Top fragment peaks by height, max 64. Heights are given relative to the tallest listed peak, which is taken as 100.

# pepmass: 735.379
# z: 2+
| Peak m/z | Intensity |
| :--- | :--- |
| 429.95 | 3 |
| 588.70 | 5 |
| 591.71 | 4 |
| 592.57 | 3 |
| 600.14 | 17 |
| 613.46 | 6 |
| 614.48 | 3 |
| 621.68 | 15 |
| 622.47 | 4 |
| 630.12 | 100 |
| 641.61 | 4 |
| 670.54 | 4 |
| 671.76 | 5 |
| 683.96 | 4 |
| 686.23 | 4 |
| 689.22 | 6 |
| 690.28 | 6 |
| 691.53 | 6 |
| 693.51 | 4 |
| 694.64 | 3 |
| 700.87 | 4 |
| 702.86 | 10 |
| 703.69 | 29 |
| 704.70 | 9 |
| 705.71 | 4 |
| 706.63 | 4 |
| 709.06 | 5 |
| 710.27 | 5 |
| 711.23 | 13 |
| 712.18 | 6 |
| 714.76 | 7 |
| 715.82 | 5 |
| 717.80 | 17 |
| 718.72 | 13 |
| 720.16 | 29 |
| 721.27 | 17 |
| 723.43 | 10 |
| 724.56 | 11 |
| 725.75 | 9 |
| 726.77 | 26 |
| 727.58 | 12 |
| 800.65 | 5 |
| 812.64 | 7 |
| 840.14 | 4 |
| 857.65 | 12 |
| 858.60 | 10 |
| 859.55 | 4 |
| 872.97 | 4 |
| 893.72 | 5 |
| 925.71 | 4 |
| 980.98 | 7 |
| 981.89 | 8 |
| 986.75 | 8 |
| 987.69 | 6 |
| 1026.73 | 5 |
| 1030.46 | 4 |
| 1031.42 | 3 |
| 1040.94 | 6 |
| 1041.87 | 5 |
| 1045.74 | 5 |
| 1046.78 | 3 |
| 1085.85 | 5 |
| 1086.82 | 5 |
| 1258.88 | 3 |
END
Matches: {"VGEVVEGPEDALGAK": "high"}
PTMs: none
Calculated mass: 1468.7409 Da
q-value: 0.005
Neutral mass: 1468.743 Da
Order taken from the database: V1-V4, E9-K15
What each peak is: 703.69 (y7); 726.77 (p-H2O 2+); 857.65 (y9); 704.70 (y7 M+1); 986.75 (y10); 613.46 (b6); 800.65 (y8); 1085.85 (y11); 670.54 (b7)

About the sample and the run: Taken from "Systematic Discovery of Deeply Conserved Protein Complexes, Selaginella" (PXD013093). organism=Selaginella moellendorffii. Sample details: run type: fraction series; material: green tissue; extract: native protein extract, size exclusion chromatography; fraction: SEC fraction 20. The peptides come from proteins digested with trypsin. Acquisition instrument: Orbitrap Fusion Lumos. Fragment m/z values are accurate only to about 0.5.